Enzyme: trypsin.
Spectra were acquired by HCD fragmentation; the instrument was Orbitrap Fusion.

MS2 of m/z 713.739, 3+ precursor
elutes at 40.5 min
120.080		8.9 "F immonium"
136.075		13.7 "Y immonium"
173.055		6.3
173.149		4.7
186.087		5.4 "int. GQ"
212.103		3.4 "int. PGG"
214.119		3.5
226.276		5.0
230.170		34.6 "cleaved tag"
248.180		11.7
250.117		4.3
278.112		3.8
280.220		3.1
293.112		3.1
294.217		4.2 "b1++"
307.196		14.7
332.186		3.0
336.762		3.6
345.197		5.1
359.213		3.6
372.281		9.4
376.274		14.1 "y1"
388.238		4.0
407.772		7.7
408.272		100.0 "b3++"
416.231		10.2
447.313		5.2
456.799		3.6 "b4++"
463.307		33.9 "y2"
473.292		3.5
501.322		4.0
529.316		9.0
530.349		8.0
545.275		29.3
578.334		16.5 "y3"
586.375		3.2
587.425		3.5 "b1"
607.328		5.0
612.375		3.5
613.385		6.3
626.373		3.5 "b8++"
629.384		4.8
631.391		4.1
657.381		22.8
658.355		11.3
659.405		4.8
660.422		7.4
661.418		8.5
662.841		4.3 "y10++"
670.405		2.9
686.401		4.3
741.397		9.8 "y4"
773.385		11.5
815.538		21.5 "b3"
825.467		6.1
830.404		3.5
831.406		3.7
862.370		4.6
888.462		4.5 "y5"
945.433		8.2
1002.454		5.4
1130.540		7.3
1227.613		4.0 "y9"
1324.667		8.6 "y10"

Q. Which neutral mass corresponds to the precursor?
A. Take the m/z, subtract 1.00728, multiply what remains by 3, and you get 2138.195 Da.

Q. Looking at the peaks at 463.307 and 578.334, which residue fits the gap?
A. Taking the difference yields 115.027, in agreement with asparagine (N) with deamidation, residue mass 115.027.

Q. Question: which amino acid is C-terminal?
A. Lysine, i.e. K.

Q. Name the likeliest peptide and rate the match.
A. (tmt)-K(tmt)LDPPGGQFYN(deam)SK(tmt), 99%

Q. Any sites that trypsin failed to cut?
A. It contains 1, located after K1.

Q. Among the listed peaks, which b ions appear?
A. b1, b3, b4 and b8.